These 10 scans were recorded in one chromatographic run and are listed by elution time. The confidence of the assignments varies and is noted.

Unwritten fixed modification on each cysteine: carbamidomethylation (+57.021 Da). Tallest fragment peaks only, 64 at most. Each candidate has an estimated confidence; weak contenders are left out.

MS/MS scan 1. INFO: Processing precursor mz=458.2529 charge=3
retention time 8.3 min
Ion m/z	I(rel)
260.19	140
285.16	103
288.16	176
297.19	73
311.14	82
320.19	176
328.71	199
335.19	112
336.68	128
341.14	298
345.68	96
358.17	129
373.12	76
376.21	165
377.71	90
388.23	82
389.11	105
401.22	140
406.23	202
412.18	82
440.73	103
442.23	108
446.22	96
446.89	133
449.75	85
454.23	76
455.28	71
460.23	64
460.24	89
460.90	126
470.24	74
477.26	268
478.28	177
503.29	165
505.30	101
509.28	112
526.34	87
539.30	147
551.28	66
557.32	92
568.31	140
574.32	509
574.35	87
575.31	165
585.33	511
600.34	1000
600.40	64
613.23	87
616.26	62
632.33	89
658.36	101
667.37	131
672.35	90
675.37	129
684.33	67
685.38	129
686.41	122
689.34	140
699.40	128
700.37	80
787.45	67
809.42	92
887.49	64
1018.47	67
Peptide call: NKKDVVDPATGTK
P(correct): 99%
Mods: none
Chemical formula: C58H101N17O21
Theoretical neutral mass: 1371.7358 Da
Source protein: DUF3078 domain-containing protein (SAMN05444388_101411, A0A1M5GH43)
Order not shown by the fragments: N1-D4, T10-K13
Peak identities: 406.23 = y4+ | 477.26 = y5+ +A | 574.32 = y6+ +P | 689.34 = y7+ +D | 887.49 = y9+ +VV | 585.33 = b5+ | 288.16 = y3-NH3+ | 388.23 = y4-H2O+ | 460.24 = y5-NH3+ | 568.31 = b5-NH3+ | 667.37 = b6-NH3+

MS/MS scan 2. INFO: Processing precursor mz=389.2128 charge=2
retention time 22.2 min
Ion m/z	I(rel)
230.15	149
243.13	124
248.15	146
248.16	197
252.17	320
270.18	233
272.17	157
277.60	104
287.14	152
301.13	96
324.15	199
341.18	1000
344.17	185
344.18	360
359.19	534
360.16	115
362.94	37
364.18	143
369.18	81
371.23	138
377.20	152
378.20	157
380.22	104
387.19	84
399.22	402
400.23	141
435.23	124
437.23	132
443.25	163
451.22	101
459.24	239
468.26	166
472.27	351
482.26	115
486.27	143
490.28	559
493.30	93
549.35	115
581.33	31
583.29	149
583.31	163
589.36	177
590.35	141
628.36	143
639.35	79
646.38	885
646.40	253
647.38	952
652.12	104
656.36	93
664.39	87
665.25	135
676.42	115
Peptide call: MGVLETK
P(correct): 99%
Mods: none
Chemical formula: C33H60N8O11S
Theoretical neutral mass: 776.4102 Da
Order not shown by the fragments: T6-K7
Peak identities: 248.16 = y2+ +TK | 377.20 = y3+ +E | 490.28 = y4+ +L | 589.36 = y5+ +V | 646.38 = y6+ +G | 230.15 = y2-H2O+ | 359.19 = y3-H2O+ | 628.36 = y6-H2O+ | 270.18 = internal GVL | 344.18 = internal LET | 443.25 = internal VLET

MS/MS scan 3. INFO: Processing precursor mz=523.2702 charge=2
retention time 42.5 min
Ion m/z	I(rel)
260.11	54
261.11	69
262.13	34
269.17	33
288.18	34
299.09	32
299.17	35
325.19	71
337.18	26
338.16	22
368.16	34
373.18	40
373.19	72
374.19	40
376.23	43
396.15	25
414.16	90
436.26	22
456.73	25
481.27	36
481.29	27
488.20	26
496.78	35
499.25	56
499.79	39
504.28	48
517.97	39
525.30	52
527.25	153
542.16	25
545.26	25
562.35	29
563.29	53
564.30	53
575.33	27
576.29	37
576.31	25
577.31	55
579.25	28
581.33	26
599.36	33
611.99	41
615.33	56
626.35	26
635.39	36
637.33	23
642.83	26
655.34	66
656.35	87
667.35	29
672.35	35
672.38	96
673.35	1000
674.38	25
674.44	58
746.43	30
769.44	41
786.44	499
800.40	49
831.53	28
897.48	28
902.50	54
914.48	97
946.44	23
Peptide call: MQLPGGSDLK
P(correct): 90%
Mods: none
Chemical formula: C44H76N12O15S
Theoretical neutral mass: 1044.5274 Da
Order not shown by the fragments: G5-K10
Peak identities: 576.31 = y6+ | 673.35 = y7+ +P | 337.18 = y7++ | 786.44 = y8+ +L | 914.48 = y9+ +Q | 260.11 = b2+ +MQ | 373.19 = b3+ +L | 655.34 = y7-H2O+ | 897.48 = y9-NH3+ | 414.16 = internal PGGSD | 527.25 = internal PGGSDL

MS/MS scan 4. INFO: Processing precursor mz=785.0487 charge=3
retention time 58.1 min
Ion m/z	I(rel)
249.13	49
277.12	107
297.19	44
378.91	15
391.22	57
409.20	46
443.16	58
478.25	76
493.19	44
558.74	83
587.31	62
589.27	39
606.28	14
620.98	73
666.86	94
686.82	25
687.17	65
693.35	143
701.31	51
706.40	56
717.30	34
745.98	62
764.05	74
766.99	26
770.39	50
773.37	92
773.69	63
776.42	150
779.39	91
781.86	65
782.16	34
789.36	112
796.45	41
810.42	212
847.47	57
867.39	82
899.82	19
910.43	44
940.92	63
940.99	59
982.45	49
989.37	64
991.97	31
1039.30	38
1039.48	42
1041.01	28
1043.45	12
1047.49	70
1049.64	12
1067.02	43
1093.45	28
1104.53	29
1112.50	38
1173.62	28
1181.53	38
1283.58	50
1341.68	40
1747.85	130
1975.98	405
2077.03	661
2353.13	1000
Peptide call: FETDLEQNDANKTAANISFPK
P(correct): 90%
Mods: none
Chemical formula: C102H157N27O37
Theoretical neutral mass: 2352.1234 Da
Source protein: Lipoprotein (SAMN05444388_105153, A0A1M5NWZ3)
Order not shown by the fragments: F1-E2, E6-T13, A15-K21
Peak identities: 776.42 = y7+ | 847.47 = y8+ +A | 1747.85 = y16+ | 1975.98 = y18+ +DL | 2077.03 = y19+ +T | 277.12 = b2+ +FE | 493.19 = b4+ +TD | 606.28 = b5+ +L | 789.36 = b14++ | 1173.62 = y11-NH3+ | 587.31 = y11-NH3++ | 717.30 = b6-H2O+ | 249.13 = a2+ | 2353.13 = p+

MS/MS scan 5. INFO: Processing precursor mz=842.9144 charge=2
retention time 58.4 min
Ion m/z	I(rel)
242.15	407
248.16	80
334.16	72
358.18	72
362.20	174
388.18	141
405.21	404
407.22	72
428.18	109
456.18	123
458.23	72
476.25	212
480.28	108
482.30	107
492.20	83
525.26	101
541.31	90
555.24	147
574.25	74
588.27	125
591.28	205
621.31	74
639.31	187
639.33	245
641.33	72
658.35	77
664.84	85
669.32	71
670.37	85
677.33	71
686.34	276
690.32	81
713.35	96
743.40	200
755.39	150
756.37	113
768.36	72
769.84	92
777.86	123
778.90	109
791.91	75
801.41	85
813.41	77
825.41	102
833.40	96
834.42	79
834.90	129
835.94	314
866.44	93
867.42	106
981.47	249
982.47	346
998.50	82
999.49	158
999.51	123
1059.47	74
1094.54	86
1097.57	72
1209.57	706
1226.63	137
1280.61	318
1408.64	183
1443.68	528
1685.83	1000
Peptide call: LQYADLNDLNYNTK
P(correct): 99%
Mods: none
Chemical formula: C74H113N19O26
Theoretical neutral mass: 1683.8104 Da
Source protein: Iron complex outermembrane recepter protein (SAMN05444388_10522, A0A1M5NIL7)
Order not shown by the fragments: L1-Q2, D8-L9, T13-K14
Peak identities: 248.16 = y2+ +TK | 362.20 = y3+ +N | 525.26 = y4+ +Y | 639.31 = y5+ +N | 867.42 = y7+ +DL | 981.47 = y8+ +N | 1094.54 = y9+ +L | 1209.57 = y10+ +D | 1280.61 = y11+ +A | 1443.68 = y12+ +Y | 242.15 = b2+ +LQ | 405.21 = b3+ +Y | 476.25 = b4+ +A | 591.28 = b5+ +D | 621.31 = y5-H2O+ | 777.86 = y13-NH3++ | 388.18 = b3-NH3+ | 574.25 = b5-NH3+ | 686.34 = b6-H2O+

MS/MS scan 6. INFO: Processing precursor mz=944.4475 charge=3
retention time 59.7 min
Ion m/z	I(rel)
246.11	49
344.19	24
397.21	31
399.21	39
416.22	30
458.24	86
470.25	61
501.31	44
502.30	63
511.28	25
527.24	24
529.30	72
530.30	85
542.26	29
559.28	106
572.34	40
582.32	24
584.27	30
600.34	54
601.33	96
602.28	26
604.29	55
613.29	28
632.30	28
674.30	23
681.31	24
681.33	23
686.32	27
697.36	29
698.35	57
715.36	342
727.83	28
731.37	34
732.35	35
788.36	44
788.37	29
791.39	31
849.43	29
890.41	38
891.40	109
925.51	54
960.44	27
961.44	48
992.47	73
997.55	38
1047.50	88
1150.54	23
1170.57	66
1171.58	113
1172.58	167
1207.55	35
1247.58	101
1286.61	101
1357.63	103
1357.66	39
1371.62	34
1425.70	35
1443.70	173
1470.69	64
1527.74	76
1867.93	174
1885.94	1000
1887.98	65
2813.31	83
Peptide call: VSGGASTATSEVAELTYGGTNSADNSGSIK
P(correct): 60%
Peak identities: 791.39 = y8+ | 992.47 = y10+ +NS | 1150.54 = y12+ +GT | 1207.55 = y13+ +G | 604.29 = y13++ | 732.35 = b9+ | 1047.50 = b12+ +SEV | 1247.58 = b14+ +AE | 727.83 = y15-NH3++ | 1357.63 = y29-H2O++ | 542.26 = b7-H2O+ | 613.29 = b8-H2O+ | 1443.70 = b16-H2O+
Probably co-isolated: TSGLGIADPIATNDTPEGR/2 at m/z 942.97, with 246.11 = b3+ | 416.22 = b5+ | 458.24 = y4+ | 529.30 = b6+ | 600.34 = b7+ | 715.36 = b8+ | 788.36 = y7+ | 925.51 = b10+ | 960.44 = y9+

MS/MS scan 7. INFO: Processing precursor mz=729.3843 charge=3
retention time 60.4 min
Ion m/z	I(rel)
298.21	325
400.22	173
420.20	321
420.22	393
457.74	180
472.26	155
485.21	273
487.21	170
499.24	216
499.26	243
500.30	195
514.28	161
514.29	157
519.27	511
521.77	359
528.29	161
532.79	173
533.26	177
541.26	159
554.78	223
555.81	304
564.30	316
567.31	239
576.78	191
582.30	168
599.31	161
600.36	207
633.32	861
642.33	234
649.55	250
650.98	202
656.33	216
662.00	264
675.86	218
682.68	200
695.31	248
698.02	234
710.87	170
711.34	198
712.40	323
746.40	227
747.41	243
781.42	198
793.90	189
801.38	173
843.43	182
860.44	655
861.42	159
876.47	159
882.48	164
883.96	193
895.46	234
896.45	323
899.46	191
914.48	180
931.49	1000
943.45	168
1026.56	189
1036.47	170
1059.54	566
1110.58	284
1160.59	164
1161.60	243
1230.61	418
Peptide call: LALTNAQSNLTQANINVGDTK
P(correct): 99%
Mods: none
Chemical formula: C91H156N28O34
Theoretical neutral mass: 2185.1339 Da
Source protein: RND family efflux transporter, MFP subunit (SAMN05444388_101683, A0A1M5H362)
Order not shown by the fragments: L1-L3, T4-Q7, S8-L10, G18-K21
Peak identities: 420.20 = y4+ | 519.27 = y5+ +V | 633.32 = y6+ +N | 746.40 = y7+ +I | 860.44 = y8+ +N | 931.49 = y9+ +A | 1059.54 = y10+ +Q | 1160.59 = y11+ +T | 298.21 = b3+ +LAL | 712.40 = b7+ | 1026.56 = b10+ +SNL | 843.43 = y8-NH3+ | 567.31 = b6-NH3+ | 781.42 = b8-H2O+ | 895.46 = b9-H2O+ | 896.45 = b9-NH3+ | 1110.58 = b11-NH3+ | 400.22 = internal ALTN

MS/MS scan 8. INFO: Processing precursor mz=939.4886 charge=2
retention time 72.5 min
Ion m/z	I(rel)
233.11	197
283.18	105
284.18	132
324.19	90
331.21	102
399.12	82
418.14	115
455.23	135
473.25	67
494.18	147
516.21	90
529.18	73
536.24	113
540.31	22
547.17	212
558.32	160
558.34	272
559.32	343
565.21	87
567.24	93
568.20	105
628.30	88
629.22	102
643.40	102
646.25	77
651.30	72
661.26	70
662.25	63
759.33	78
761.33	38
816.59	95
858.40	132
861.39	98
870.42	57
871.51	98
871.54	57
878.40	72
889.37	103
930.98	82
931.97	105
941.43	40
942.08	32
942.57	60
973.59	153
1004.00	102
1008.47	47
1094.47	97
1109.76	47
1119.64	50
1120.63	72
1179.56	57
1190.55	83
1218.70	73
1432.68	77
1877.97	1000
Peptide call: MGNDEIVFTSLIPGKEK
P(correct): 90%
Mods: none
Chemical formula: C83H136N20O27S
Theoretical neutral mass: 1876.9605 Da
Source protein: Heat shock protein HslJ (SAMN05444388_102151, A0A1M5IKW5)
Order not shown by the fragments: M1-D4, F8-T9, P13-K17
Peak identities: 558.32 = y5+ | 871.54 = y8+ +SLI | 1119.64 = y10+ +FT | 1218.70 = y11+ +V | 418.14 = b4+ | 547.17 = b5+ +E | 759.33 = b7+ +IV | 1094.47 = b10+ +FTS | 540.31 = y5-H2O+ | 529.18 = b5-H2O+ | 889.37 = b8-NH3+ | 1190.55 = b11-NH3+ | 930.98 = p-NH3++

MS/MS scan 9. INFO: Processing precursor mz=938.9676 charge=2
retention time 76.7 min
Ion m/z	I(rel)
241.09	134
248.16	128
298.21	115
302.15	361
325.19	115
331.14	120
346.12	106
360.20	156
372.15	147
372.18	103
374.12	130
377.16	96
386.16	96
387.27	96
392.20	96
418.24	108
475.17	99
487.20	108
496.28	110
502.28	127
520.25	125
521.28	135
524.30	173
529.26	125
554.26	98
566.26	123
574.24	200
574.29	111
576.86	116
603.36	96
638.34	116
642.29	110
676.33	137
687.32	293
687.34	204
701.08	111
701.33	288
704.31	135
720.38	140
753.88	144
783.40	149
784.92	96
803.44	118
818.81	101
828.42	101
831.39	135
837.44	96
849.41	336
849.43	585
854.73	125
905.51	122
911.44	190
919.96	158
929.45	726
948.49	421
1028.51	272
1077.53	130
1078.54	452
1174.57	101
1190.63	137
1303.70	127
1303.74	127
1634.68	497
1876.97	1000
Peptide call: VTDEELLEVENFVNAR
P(correct): 90%
Mods: none
Chemical formula: C81H129N21O30
Theoretical neutral mass: 1875.9214 Da
Source protein: Alanine--tRNA ligase (alaS, A5FIP9)
Order not shown by the fragments: V1-E5, N11-V13, N14-R16
Peak identities: 360.20 = y3+ +NAR | 720.38 = y6+ +NFV | 849.41 = y7+ +E | 948.49 = y8+ +V | 1077.53 = y9+ +E | 1190.63 = y10+ +L | 1303.70 = y11+ +L | 574.24 = b5+ | 687.32 = b6+ +L | 929.45 = b8+ +LE | 1028.51 = b9+ +V | 911.44 = b8-H2O+ | 346.12 = internal TDE | 372.18 = internal EEL | 374.12 = internal DEE | 475.17 = internal TDEE

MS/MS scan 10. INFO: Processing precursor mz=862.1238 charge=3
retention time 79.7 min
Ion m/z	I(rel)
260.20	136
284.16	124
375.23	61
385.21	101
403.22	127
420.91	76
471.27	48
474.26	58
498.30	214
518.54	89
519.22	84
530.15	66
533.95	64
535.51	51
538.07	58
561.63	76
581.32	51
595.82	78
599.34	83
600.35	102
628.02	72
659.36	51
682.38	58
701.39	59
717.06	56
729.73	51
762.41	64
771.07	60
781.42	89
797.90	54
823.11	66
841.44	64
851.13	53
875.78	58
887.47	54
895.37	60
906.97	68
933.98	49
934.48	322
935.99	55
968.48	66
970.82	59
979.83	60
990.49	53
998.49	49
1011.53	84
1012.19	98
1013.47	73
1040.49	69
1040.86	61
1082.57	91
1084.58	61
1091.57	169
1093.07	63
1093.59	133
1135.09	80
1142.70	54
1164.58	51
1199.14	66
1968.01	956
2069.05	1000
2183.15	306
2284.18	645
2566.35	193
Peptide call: TSLTLTTGFTNLFLGKDDLGNDIK
P(correct): 90%
Mods: none
Chemical formula: C115H186N28O39
Theoretical neutral mass: 2583.3432 Da
Source protein: Outer membrane protein beta-barrel domain-containing protein (SAMN05444388_102608, A0A1M6WKS6)
Order not shown by the fragments: T1-T4, G8-T10, N11-D18, L19-N21, I23-K24
Peak identities: 260.20 = y2+ +IK | 375.23 = y3+ +D | 659.36 = y6+ +LGN | 781.42 = y14++ | 933.98 = y17++ +GFT | 1968.01 = y18+ +T | 2069.05 = y19+ +T | 1091.57 = y20++ +L | 403.22 = b4+ | 1082.57 = y20-H2O++ | 284.16 = b3-H2O+ | 385.21 = b4-H2O+ | 498.30 = b5-H2O+ | 599.34 = b6-H2O+ | 1011.53 = b19-NH3++

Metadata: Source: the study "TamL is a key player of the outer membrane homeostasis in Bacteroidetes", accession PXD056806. Sample species: Flavobacterium johnsoniae. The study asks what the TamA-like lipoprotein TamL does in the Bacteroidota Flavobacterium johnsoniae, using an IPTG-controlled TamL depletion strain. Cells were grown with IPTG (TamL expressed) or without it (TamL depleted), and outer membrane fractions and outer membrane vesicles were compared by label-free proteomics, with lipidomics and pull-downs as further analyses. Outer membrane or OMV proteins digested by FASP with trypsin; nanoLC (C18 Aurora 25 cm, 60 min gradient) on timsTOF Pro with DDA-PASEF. Sample conditions: medium: CYE medium. Proteolytic enzyme: trypsin. Source instrument: timsTOF Pro.